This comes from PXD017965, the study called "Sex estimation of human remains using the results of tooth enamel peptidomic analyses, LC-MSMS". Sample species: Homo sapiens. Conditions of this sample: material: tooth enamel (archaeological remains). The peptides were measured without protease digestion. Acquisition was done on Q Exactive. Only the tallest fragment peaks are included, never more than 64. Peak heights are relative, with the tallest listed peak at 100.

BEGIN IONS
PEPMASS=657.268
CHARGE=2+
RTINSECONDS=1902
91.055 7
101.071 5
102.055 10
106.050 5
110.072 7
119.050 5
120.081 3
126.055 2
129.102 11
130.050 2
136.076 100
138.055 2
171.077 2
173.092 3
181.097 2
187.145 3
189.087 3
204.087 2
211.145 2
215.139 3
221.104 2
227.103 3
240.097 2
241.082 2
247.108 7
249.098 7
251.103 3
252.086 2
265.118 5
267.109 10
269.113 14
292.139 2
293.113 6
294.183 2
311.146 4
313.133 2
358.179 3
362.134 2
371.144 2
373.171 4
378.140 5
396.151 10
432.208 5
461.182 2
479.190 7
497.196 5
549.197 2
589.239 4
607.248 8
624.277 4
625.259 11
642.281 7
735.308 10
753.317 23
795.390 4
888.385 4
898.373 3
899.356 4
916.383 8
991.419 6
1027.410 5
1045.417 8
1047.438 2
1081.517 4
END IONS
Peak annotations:
Imm-Q 101.071
a1 102.055
y1 106.050
Imm-H 110.072
Imm-Y 136.076
b2-18 249.098
y2-18 251.103
int. YE-28 265.118
b2 267.109
y2 269.113
int. YE 293.113
b5^2 313.133
b3-18 378.140
b3 396.151
b4-18 479.190
b4 497.196
b5-18 607.248
b5 625.259
b6-18 735.308
b6 753.317
a7 888.385
b7-18 898.373
b7-17 899.356
b7 916.383
b8-18 1027.410
b8 1045.417
y8 1047.438
Interpretation: EHETQQYEYS
Assignment confidence: firm, 99%
Modifications: none | Molecular formula: C56H76N14O23 | Matched intensity: 69% | From protein: Ameloblastin (AMBN, Q9NP70) | Organism: Homo sapiens | Residues the ladder does not order: E1-H2